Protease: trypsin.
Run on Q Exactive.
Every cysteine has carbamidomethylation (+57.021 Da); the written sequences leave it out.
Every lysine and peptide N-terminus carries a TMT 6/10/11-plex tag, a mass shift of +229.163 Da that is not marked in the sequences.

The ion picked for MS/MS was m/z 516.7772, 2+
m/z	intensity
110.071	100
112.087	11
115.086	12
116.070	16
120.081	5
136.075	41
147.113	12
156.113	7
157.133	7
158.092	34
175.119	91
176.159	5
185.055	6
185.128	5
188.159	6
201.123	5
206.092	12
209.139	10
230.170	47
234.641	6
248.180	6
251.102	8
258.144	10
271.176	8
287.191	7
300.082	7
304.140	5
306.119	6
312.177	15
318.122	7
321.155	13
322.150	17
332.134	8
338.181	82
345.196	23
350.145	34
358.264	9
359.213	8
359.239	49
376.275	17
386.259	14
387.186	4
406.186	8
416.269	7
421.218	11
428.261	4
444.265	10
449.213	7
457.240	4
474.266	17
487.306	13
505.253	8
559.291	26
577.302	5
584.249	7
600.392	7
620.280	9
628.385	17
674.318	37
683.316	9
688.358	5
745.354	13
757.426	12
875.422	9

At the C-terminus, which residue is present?
Residue: arginine (R).

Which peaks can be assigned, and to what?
[(175.119, "y1 +R"), (359.239, "y3 +AL"), (474.266, "y4 +N[+0.9840]"), (688.358, "y6 +VD"), (345.196, "b1 +D"), (444.265, "b2 +V"), (559.291, "b3 +D"), (674.318, "b4 +N[+0.9840]"), (745.354, "b5 +A"), (158.092, "y1-NH3"), (271.176, "y2-NH3"), (457.240, "y4-NH3"), (416.269, "a2"), (112.087, "Imm-R-NH3"), (230.170, "cleaved tag")]

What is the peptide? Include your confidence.
1) DVDN[+0.9840]ALR	highly likely, 90%

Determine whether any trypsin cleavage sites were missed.
It has none.

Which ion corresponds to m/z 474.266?
m/z: 474.266 | Ion: y4 | Description: the last 4 residues (NALR), charge 1+

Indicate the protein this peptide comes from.
Talin-1 (TLN1, Q9Y490), residues 1208 to 1214.

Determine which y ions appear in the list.
y1, y3, y4 and y6.